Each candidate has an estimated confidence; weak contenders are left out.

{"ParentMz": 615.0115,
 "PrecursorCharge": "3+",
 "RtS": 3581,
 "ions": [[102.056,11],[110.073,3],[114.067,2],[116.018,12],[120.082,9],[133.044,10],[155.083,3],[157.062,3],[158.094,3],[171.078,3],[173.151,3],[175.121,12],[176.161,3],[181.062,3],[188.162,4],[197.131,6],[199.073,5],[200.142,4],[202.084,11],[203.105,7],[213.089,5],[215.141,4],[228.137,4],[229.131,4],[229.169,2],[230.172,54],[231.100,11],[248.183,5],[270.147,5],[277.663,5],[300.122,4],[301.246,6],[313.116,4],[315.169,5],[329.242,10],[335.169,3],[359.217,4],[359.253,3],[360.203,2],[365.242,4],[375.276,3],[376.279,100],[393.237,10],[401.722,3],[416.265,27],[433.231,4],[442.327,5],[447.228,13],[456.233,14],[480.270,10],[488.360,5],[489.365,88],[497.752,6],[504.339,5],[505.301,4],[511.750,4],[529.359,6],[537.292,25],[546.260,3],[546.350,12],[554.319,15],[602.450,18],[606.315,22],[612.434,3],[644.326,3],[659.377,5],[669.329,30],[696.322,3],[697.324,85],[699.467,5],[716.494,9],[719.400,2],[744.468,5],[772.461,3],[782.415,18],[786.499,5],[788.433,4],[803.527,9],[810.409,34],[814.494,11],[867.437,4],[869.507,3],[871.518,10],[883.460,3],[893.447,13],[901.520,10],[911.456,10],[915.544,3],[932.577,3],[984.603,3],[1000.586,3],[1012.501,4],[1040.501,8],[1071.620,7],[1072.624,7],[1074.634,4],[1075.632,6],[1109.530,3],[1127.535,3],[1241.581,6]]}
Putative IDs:
- [TMT6plex]-YSGC[Carbamidomethyl]LTESNLIK[TMT6plex] (prob. 99%)
Mods: a TMT 6/10/11-plex tag on the N-terminus, carbamidomethylation on C4 and a TMT 6/10/11-plex tag on K12 | Formula: C75[13C]8H137N17[15N]2O25S | Calculated monoisotopic mass: 1841.9963 Da | Share of listed intensity explained: 64% | Bond coverage: 11 of 11 | From protein: Protein-glutamine gamma-glutamyltransferase 2 (Tgm2, P21981) | Location: 550-561 | Stretches of unproven order: none
Assigned peaks:
102.06  E immonium
133.04  C(cam) immonium
197.13  internal LT-H2O
200.14  internal NL-CO
202.08  internal SN
203.11  internal TE-CO
213.09  internal TE-H2O
215.14  internal LT
228.14  internal NL
230.17  whole tag
231.10  internal TE
315.17  internal SNL
359.25  y1-NH3+
365.24  a1+
376.28  y1+
393.24  b1+
480.27  b2+
489.37  y2+
537.29  b3+
602.45  y3+
669.33  a4+
697.32  b4+
699.47  y4-NH3+
716.49  y4+
782.42  a5+
786.50  y5-NH3+
803.53  y5+
810.41  b5+
883.46  a6+
893.45  b6-H2O+
911.46  b6+
915.54  y6-NH3+
932.58  y6+
1012.50  a7+
1040.50  b7+
1109.53  b8-H2O+
1127.54  b8+
1241.58  b9+
Probably co-isolated: [TMT6plex]-VLSIGDGIAR, charge 2, m/z 615.38; its peaks: y1+ 175.12, y4+ 416.27, b2+ 442.33, b3+ 529.36, y8+ 788.43, b6+ 814.49, b7+ 871.52, y9+ 901.52, b8+ 984.60

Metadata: Protease used: trypsin. Spectra were acquired by HCD fragmentation; the instrument was Q Exactive.